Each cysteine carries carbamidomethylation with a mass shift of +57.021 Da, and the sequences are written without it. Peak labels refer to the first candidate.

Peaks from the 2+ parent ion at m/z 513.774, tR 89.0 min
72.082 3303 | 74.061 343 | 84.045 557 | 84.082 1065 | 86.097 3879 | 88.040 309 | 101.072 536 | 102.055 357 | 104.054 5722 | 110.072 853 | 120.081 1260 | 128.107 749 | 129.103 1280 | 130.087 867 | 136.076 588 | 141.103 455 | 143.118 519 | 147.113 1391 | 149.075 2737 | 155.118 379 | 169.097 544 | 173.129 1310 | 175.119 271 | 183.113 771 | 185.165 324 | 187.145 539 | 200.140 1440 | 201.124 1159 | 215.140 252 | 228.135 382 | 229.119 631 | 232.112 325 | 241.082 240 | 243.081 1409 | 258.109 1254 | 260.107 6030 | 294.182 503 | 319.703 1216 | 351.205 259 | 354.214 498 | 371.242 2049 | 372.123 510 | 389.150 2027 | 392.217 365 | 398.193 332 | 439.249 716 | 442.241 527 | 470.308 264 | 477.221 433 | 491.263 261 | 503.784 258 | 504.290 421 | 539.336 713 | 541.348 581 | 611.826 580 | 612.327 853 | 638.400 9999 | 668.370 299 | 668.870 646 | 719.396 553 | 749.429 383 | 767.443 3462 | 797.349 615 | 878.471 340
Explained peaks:
y3+: 371.242
y4+: 470.308
y5+: 541.348
y6+: 638.400
y6++: 319.703
y7+: 767.443
b2+: 260.107
b3+: 389.150
y3-NH3+: 354.214
y7-H2O+: 749.429
y8-NH3+: 878.471
y8-H2O++: 439.249
b2-NH3+: 243.081
b3-NH3+: 372.123
a2+: 232.112
PA-CO internal: 141.103
PA internal: 169.097
QE internal: 258.109
imm. V: 72.082
imm. E-H2O: 84.045
imm. Q: 101.072
imm. E: 102.055
imm. M: 104.054
Best candidate: MQEPAVPRV (very high, 99%)
Mods: none
Molecular formula: C44H75N13O13S
Bonds covered: 5 of 8
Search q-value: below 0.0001
Organism: Mus musculus
Observed mass: 1025.533 Da

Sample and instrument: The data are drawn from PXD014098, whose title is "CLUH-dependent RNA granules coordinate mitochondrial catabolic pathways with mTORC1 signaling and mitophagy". Species: Mus musculus. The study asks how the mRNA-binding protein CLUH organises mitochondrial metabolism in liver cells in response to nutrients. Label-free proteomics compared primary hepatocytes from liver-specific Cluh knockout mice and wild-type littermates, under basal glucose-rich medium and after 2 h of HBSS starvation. Conditions of this sample: material: primary hepatocytes; genotype: liver-specific Cluh knockout. The proteins had been digested by trypsin. Acquisition details: instrument Q Exactive, fragmentation HCD.